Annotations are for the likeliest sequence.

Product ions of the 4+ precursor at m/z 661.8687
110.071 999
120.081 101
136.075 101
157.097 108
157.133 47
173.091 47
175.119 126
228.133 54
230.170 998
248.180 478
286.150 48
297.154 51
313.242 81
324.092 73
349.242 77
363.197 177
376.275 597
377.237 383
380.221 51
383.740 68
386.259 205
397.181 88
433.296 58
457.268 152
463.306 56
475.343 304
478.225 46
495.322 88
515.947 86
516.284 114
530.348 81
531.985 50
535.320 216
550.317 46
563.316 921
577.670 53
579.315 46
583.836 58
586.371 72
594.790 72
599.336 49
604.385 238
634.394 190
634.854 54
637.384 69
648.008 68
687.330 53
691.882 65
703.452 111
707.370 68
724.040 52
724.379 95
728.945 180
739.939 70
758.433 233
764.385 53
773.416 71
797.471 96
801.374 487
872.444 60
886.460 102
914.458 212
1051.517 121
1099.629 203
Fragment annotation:
376.275 → y1
475.343 → y2
604.385 → y3
703.452 → y4
1099.629 → y9
550.317 → y9^2+
728.945 → y10^2+
797.471 → y11^2+
531.985 → y11^3+
577.670 → y12^3+
801.374 → b6
914.458 → b7
1051.517 → b8
594.790 → b9^2+
773.416 → b10^2+
515.947 → b10^3+
648.008 → b15^3+
724.040 → b17^3+
586.371 → y3-H2O
886.460 → a7
397.181 → int PGGGQ
110.071 → imm. H
230.170 → intact tag
516.284 → b10^3+ isotope
724.379 → b17^3+ isotope
Assignment: [TMT6plex]-C[Carbamidomethyl]GSLGN[Ammonia-loss]IHHK[TMT6plex]PGGGQVEVK[TMT6plex] (0.55); or something else (0.45)

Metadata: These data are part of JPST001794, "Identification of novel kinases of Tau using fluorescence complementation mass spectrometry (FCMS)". Species sampled: Homo sapiens. Recombinant Tau incubated with candidate kinase for in vitro phosphorylation, proteolytic digestion, LC-MS/MS phosphopeptide analysis. Recorded for this sample: treatment: in vitro phosphorylation by ZAP70. The proteins were cleaved with trypsin.